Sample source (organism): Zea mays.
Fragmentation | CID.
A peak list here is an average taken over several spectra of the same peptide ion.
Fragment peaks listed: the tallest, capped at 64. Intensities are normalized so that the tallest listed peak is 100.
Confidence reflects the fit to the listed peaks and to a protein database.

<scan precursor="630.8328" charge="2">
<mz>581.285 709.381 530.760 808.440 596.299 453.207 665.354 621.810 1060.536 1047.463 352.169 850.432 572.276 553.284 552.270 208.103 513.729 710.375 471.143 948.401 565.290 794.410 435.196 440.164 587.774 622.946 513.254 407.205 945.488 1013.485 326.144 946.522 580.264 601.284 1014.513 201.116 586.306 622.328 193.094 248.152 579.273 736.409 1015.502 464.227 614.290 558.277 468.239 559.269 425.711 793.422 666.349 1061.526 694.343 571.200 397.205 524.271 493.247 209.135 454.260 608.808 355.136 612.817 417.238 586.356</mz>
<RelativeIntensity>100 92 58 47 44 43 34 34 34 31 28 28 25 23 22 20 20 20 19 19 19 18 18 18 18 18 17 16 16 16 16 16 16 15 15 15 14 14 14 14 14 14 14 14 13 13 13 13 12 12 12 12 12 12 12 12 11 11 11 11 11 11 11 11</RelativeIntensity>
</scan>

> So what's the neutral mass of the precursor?
1259.651 Da, i.e. (m/z − 1.00728) × 2.

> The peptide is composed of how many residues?
Residues: 11.

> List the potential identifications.
#1 VTDHVIQGYTK	confident

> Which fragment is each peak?
201.116  b2
248.152  y2
397.205  b7²⁺
425.711  b8²⁺
435.196  b4-H2O
453.207  b4
468.239  y4
524.271  a5
530.760  y9²⁺
552.270  b5
572.276  y10-H2O²⁺
579.273  y5-NH3
581.285  y10²⁺
596.299  y5
621.810  prec-H2O²⁺
622.328  prec-NH3²⁺
665.354  b6
666.349  b6 M+1
709.381  y6
710.375  y6 M+1
793.422  b7
808.440  y7
850.432  b8
945.488  y8
1013.485  b9
1060.536  y9
1061.526  y9 M+1